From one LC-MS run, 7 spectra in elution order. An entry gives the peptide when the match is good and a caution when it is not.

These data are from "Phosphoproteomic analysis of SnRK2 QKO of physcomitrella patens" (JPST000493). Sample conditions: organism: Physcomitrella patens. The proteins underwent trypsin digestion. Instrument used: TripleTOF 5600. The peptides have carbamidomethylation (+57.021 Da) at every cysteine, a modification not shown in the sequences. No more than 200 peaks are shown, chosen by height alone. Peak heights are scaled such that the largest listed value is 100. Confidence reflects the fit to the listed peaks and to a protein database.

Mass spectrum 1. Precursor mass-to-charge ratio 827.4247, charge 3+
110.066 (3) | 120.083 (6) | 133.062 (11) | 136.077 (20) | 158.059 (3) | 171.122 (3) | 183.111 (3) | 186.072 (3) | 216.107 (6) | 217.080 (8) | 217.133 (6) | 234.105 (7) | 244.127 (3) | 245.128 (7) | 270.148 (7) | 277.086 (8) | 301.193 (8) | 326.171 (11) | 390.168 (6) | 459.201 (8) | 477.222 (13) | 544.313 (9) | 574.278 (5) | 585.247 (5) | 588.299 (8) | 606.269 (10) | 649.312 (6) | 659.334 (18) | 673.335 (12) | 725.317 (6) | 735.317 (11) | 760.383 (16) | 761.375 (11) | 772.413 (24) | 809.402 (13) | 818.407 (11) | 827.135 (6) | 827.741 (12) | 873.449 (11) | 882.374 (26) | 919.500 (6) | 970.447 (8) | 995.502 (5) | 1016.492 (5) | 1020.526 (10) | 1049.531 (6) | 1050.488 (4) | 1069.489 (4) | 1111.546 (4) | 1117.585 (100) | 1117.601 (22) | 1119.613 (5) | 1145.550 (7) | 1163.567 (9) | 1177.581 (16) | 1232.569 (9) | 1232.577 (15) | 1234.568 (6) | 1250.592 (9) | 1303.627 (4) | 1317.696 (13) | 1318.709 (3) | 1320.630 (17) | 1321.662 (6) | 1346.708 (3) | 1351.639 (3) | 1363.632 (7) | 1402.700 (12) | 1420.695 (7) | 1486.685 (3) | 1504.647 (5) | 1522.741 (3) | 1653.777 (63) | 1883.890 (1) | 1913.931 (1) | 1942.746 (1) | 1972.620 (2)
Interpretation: M(+15.99)ELSSLSQASISLPFITATADGPK, confident, 99%
Explained intensity: 33%
Peak assignments: 301.193 -> y3, 244.127 -> y5^2+, 588.299 -> y6, 659.334 -> y7, 760.383 -> y8, 1020.526 -> y10, 1117.585 -> y11, 1317.696 -> y13, 277.086 -> b2, 390.168 -> b3, 1050.488 -> b10, 1163.567 -> b11, 1250.592 -> b12, 326.171 -> b3-CH4SO, 1145.550 -> b11-H2O, 1232.577 -> b12-H2O, 120.083 -> imm. F, 1318.709 -> y13 isotope

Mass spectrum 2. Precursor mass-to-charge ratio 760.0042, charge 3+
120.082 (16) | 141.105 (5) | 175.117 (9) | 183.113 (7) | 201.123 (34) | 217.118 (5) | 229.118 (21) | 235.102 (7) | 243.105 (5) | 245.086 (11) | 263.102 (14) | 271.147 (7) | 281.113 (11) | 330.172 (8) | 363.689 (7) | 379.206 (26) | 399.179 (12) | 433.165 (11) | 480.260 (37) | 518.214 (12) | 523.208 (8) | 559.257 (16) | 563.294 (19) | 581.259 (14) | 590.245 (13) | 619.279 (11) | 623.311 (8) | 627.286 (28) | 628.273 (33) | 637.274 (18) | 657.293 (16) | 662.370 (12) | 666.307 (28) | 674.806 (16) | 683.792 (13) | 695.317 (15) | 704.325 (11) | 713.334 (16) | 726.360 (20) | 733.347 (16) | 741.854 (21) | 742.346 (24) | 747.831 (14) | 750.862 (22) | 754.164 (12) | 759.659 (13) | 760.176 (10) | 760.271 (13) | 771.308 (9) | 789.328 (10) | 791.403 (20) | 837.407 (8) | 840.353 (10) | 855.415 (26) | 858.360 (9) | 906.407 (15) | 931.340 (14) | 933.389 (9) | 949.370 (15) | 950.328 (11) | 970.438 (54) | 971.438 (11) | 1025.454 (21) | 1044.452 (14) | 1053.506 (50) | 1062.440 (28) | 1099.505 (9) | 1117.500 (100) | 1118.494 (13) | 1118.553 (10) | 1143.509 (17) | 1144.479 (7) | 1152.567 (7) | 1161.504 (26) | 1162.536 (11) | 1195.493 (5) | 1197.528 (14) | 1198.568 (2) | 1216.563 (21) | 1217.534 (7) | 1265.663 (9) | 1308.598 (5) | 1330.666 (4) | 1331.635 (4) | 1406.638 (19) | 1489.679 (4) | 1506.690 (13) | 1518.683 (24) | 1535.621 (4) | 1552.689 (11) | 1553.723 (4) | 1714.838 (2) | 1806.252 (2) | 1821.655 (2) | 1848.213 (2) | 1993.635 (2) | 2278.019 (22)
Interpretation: DLTSEDGACLVFDEVM(+15.99)TGFR, confident, 99%
Explained intensity: 53%
Peak assignments: 175.117 -> y1, 379.206 -> y3, 480.260 -> y4, 627.286 -> y5, 726.360 -> y6, 363.689 -> y6^2+, 855.415 -> y7, 970.438 -> y8, 1117.500 -> y9, 559.257 -> y9^2+, 1216.563 -> y10, 1489.679 -> y12, 1025.454 -> y18^2+, 229.118 -> b2, 330.172 -> b3, 789.328 -> b8, 949.370 -> b9, 1062.440 -> b10, 1161.504 -> b11, 1308.598 -> b12, 563.294 -> y5-CH4SO, 791.403 -> y7-CH4SO, 837.407 -> y7-H2O, 1053.506 -> y9-CH4SO, 1099.505 -> y9-H2O, 1152.567 -> y10-CH4SO, 1198.568 -> y10-H2O, 1265.663 -> y11-CH4SO, 858.360 -> y15-NH3^2+, 771.308 -> b8-H2O, 931.340 -> b9-H2O, 1044.452 -> b10-H2O, 1143.509 -> b11-H2O, 201.123 -> a2, 263.102 -> internal-FD, 120.082 -> imm. F, 971.438 -> y8 isotope, 1118.494 -> y9 isotope

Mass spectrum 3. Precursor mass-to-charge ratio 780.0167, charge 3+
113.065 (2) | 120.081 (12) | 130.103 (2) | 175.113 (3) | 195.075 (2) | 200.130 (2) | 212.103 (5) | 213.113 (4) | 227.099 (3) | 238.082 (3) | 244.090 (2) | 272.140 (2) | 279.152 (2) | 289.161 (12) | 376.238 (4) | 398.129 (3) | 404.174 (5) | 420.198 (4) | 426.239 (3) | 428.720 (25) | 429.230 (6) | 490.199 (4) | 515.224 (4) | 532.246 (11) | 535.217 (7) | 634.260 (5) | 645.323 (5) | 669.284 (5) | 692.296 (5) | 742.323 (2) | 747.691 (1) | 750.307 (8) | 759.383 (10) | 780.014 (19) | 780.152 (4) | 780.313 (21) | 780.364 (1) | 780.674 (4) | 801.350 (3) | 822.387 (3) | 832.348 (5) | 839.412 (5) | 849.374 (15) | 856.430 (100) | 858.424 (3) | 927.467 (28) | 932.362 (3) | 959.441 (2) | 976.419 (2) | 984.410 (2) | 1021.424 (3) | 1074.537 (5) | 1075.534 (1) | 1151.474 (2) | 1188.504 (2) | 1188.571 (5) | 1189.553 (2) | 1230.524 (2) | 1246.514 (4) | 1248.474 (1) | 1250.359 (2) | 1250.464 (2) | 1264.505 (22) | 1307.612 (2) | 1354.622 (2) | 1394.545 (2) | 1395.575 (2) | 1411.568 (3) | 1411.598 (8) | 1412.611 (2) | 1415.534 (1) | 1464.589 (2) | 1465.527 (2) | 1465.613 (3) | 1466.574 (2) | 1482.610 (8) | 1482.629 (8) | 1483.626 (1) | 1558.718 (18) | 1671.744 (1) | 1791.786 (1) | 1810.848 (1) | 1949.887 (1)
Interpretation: YGQDATNVGDEGGFAPNIQDNR, confident, 99%
Explained intensity: 66%
Peak assignments: 289.161 -> y2, 532.246 -> y4, 645.323 -> y5, 759.383 -> y6, 856.430 -> y7, 428.720 -> y7^2+, 927.467 -> y8, 1074.537 -> y9, 1188.571 -> y11, 535.217 -> b5, 750.307 -> b7, 849.374 -> b8, 1021.424 -> b10, 1264.505 -> b13, 1411.568 -> b14, 1482.610 -> b15, 272.140 -> y2-NH3, 515.224 -> y4-NH3, 839.412 -> y7-NH3, 420.198 -> y7-NH3^2+, 832.348 -> b8-NH3, 1246.514 -> b13-H2O, 1394.545 -> b14-NH3, 1464.589 -> b15-H2O, 1465.613 -> b15-NH3, 780.014 -> prec^3+, 212.103 -> internal-PN, 120.081 -> imm. F, 1075.534 -> y9 isotope, 1483.626 -> b15 isotope

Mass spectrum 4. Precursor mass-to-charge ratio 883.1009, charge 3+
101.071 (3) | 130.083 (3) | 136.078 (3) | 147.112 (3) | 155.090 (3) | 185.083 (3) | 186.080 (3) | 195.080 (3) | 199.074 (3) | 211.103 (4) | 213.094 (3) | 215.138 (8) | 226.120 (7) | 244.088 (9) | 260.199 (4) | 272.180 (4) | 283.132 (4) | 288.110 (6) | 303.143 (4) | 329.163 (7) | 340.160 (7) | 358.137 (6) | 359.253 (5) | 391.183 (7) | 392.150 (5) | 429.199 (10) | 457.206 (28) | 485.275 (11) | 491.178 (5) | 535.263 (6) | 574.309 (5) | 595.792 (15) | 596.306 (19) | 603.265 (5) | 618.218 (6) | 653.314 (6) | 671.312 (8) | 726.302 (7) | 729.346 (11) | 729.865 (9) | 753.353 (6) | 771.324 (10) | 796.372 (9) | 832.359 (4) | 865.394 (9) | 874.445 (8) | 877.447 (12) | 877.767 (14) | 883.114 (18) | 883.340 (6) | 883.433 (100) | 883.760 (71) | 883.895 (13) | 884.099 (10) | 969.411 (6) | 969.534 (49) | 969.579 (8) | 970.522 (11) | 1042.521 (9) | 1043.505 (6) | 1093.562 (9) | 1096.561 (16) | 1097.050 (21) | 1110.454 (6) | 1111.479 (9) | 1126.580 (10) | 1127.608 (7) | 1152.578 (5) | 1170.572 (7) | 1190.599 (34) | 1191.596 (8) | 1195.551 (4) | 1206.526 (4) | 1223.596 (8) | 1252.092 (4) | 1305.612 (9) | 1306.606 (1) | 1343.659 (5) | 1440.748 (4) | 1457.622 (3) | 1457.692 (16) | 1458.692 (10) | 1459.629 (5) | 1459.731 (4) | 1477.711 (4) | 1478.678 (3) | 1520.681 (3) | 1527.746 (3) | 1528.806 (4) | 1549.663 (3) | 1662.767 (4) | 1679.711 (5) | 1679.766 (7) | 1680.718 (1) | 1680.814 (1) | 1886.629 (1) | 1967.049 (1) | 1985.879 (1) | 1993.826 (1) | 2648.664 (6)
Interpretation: ELSGIHYELQATDPTEM(+15.99)DLEVIK, fairly confident, 90%
Explained intensity: 19%
Peak assignments: 147.112 -> y1, 260.199 -> y2, 1093.562 -> y9, 1190.599 -> y10, 595.792 -> y10^2+, 1305.612 -> y11, 653.314 -> y11^2+, 1477.711 -> y13, 1042.521 -> b9, 1170.572 -> b10, 1457.692 -> b13, 729.346 -> b13^2+, 1152.578 -> b10-H2O, 1223.596 -> b11-H2O, 215.138 -> a2, 101.071 -> imm. Q, 136.078 -> imm. Y, 1191.596 -> y10 isotope, 1306.606 -> y11 isotope, 1458.692 -> b13 isotope

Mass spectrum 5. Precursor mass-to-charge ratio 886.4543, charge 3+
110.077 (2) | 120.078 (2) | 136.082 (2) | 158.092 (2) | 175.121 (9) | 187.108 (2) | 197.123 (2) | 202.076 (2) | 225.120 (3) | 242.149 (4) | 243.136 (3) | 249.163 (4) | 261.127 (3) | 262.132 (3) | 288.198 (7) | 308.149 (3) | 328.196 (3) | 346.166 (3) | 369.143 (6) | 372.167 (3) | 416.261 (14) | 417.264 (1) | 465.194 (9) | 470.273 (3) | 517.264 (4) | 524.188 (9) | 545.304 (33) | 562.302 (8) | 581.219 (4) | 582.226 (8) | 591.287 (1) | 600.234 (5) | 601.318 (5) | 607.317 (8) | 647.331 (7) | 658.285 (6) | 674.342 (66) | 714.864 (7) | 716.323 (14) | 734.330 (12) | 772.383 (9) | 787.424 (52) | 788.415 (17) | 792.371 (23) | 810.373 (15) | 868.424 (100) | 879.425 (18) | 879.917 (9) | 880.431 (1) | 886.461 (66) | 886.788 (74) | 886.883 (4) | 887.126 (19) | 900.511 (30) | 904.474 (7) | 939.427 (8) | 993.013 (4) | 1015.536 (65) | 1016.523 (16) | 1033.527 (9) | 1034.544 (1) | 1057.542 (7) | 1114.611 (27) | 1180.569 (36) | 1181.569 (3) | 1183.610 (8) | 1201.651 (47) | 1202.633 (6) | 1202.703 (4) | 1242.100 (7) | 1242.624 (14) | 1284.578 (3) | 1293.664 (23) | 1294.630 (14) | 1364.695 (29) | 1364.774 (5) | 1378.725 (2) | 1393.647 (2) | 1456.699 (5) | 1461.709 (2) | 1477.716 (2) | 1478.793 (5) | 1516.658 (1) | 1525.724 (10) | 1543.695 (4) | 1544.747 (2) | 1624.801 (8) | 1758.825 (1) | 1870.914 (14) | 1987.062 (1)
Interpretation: IQVEHPVTEM(+15.99)IYSVDLIEEQIR, confident, 99%
Explained intensity: 62%
Peak assignments: 175.121 -> y1, 288.198 -> y2, 416.261 -> y3, 545.304 -> y4, 674.342 -> y5, 787.424 -> y6, 900.511 -> y7, 1015.536 -> y8, 1114.611 -> y9, 1201.651 -> y10, 601.318 -> y10^2+, 1364.695 -> y11, 1624.801 -> y13, 242.149 -> b2, 607.317 -> b5, 904.474 -> b8, 1033.527 -> b9, 517.264 -> b9^2+, 1180.569 -> b10, 1293.664 -> b11, 647.331 -> b11^2+, 1456.699 -> b12, 772.383 -> b13^2+, 879.425 -> b15^2+, 1870.914 -> b16, 1242.100 -> b21^2+, 158.092 -> y1-NH3, 1183.610 -> y10-H2O, 868.424 -> y14-H2O^2+, 225.120 -> b2-NH3, 1016.523 -> b9-NH3, 1525.724 -> b13-H2O, 187.108 -> internal-SV, 261.127 -> internal-M(+15.99)I, 465.194 -> internal-YSVD, 417.264 -> y3 isotope, 1181.569 -> b10 isotope

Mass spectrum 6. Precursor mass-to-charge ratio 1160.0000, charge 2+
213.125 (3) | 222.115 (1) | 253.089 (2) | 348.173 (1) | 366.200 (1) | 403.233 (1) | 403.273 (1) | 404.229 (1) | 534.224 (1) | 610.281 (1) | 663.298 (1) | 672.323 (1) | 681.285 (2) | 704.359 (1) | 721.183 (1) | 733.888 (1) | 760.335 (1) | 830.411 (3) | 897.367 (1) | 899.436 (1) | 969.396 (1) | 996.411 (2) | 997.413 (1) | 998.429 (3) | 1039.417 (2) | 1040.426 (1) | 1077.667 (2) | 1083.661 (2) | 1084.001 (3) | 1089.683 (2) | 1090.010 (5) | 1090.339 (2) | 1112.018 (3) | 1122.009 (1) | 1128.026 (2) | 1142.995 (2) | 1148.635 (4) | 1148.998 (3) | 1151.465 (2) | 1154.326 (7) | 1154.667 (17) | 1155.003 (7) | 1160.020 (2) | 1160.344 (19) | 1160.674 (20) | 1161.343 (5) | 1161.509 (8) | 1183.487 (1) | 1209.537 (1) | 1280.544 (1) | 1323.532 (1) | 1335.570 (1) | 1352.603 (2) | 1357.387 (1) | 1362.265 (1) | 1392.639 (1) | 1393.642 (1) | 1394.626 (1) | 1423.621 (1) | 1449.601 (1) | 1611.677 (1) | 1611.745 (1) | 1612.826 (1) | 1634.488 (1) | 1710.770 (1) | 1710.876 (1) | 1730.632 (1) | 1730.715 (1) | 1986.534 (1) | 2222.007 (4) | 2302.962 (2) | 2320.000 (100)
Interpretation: HDEEVATDAAAAAAS(+79.97)PAAQAESR, tentative, 55%; alternatively HDEEVATDAAAAAASPAAQAES(+79.97)R, doubtful, 30%
The fragments leave the site open.
Peak assignments for the first candidate: 996.411 -> y9, 1209.537 -> y12, 1280.544 -> y13, 253.089 -> b2, 681.285 -> b6, 897.367 -> b8, 1039.417 -> b10, 760.335 -> y16-H2O^2+, 1611.745 -> y18-H3PO4, 1151.465 -> prec-NH3^2+, 997.413 -> y9 isotope, 1040.426 -> b10 isotope

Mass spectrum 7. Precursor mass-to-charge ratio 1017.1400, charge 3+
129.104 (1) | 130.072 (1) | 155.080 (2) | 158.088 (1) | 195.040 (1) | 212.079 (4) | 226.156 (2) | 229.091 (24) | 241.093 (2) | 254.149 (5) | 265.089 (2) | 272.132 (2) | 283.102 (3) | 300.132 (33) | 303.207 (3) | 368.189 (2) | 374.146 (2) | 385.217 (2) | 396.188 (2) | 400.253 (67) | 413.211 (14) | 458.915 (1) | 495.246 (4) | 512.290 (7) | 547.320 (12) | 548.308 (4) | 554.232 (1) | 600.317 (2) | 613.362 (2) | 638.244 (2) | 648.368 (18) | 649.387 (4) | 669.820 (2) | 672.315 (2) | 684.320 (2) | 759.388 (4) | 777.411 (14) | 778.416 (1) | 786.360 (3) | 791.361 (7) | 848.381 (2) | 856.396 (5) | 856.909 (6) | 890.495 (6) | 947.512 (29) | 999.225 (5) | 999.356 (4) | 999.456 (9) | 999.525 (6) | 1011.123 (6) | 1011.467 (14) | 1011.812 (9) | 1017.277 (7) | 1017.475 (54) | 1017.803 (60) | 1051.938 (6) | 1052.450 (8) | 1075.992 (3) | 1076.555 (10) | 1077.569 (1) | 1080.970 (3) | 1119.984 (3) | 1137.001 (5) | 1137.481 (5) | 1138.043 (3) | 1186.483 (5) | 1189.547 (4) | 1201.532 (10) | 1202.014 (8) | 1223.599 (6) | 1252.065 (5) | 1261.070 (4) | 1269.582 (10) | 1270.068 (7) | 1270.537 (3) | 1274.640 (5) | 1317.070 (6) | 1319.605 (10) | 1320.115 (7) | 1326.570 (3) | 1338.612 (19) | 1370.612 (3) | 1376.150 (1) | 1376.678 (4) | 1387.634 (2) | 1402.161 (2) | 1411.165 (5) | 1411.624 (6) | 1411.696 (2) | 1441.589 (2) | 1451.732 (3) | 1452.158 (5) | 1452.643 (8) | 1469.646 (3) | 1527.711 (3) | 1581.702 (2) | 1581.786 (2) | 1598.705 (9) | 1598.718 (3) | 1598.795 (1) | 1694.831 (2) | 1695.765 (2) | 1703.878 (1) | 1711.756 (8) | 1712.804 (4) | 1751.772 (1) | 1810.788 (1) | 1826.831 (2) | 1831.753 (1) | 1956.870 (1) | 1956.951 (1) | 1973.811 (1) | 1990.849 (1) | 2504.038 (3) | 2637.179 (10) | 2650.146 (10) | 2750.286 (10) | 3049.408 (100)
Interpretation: NNAIVCNIGHFDNEIDM(+15.99)EGLETFPGVK, confident, 99%
Explained intensity: 61%
Peak assignments: 303.207 -> y3, 400.253 -> y4, 547.320 -> y5, 648.368 -> y6, 777.411 -> y7, 890.495 -> y8, 947.512 -> y9, 1076.555 -> y10, 1223.599 -> y11, 1338.612 -> y12, 669.820 -> y12^2+, 1451.732 -> y13, 1956.870 -> y17, 1075.992 -> y19^2+, 1189.547 -> y21^2+, 1269.582 -> y22^2+, 2637.179 -> y23, 2750.286 -> y24, 1411.165 -> y25^2+, 229.091 -> b2, 300.132 -> b3, 413.211 -> b4, 512.290 -> b5, 672.315 -> b6, 786.360 -> b7, 1469.646 -> b13, 1598.705 -> b14, 1711.756 -> b15, 856.396 -> b15^2+, 1826.831 -> b16, 1973.811 -> b17, 1051.938 -> b18^2+, 1137.001 -> b20^2+, 1201.532 -> b21^2+, 1252.065 -> b22^2+, 2650.146 -> b23, 1452.158 -> b26^2+, 129.104 -> y1-H2O, 1261.070 -> y22-NH3^2+, 1402.161 -> y25-H2O^2+, 283.102 -> b3-NH3, 396.188 -> b4-NH3, 1581.702 -> b14-NH3, 1317.070 -> b23-NH3^2+, 272.132 -> a3, 385.217 -> a4, 1011.123 -> prec-H2O^3+, 1011.467 -> prec-NH3^3+, 3049.408 -> prec, 155.080 -> internal-PG, 254.149 -> internal-PGV, 778.416 -> y7 isotope